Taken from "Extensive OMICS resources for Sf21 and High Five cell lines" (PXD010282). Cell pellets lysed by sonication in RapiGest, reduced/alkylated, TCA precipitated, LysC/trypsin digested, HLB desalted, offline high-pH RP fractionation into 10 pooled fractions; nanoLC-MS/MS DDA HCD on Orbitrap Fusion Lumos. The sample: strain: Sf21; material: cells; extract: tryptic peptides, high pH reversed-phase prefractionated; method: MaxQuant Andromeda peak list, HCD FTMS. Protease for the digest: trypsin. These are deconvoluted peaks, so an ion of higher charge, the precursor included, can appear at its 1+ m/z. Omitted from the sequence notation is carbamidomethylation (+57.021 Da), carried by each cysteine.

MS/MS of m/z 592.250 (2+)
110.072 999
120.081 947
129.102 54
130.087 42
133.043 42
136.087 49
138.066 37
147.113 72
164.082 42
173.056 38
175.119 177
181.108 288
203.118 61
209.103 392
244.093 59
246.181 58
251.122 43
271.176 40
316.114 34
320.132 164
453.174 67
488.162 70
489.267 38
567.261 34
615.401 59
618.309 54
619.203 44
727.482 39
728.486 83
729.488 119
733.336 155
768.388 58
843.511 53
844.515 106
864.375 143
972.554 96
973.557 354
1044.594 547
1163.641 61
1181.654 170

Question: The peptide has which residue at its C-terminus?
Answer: Lysine, i.e. K.

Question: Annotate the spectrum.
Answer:
- 120.081: immonium F
- 129.102: y1-H2O
- 130.087: y1-NH3
- 147.113: y1
- 173.056: b2
- 246.181: y2
- 488.162: internal DENE
- 489.267: y4
- 618.309: y5
- 733.336: y6
- 864.375: y7

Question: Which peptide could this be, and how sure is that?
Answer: DGFMDENEVK - near certain, 99%

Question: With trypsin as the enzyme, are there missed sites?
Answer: None were missed.